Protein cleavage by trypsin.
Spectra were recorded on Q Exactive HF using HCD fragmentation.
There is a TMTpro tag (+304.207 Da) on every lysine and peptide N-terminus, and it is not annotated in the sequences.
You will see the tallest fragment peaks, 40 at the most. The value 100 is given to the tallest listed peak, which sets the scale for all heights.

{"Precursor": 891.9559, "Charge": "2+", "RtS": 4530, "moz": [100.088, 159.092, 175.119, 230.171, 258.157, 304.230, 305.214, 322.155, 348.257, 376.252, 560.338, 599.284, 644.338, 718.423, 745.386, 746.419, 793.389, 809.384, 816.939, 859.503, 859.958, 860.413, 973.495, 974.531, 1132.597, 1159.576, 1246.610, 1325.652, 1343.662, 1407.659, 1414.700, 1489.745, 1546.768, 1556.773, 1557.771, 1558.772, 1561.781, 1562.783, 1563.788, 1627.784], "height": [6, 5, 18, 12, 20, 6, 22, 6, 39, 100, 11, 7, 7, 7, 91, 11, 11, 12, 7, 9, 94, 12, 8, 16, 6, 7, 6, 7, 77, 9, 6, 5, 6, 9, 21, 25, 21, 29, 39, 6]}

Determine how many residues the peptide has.
A total of 13 residues.

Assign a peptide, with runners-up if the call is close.
APSWIDTGLSEM(ox)R
Conf.: confident

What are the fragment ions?
m/z 175.119: y1+
m/z 322.155: y2+
m/z 809.384: y7+
m/z 1407.659: y12+
m/z 376.252: b1+
m/z 560.338: b3+
m/z 746.419: b4+
m/z 859.503: b5+
m/z 974.531: b6+
m/z 1132.597: b8+
m/z 258.157: y2-CH4SO+
m/z 644.338: y6-CH4SO+
m/z 745.386: y7-CH4SO+
m/z 860.413: y8-CH4SO+
m/z 973.495: y9-CH4SO+
m/z 1159.576: y10-CH4SO+
m/z 1246.610: y11-CH4SO+
m/z 1343.662: y12-CH4SO+
m/z 348.257: a1+
m/z 718.423: a4+
m/z 859.958: precursor-CH4SO++
m/z 599.284: int(PSWID)
m/z 159.092: immonium W
m/z 305.214: whole tag

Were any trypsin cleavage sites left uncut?
No missed cleavages.

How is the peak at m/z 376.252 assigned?
m/z 376.252 is assigned as b1+, that is, the first residue (A), charge 1+.

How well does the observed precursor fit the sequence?
Theory gives m/z 891.9544; the error is then +1.7 ppm.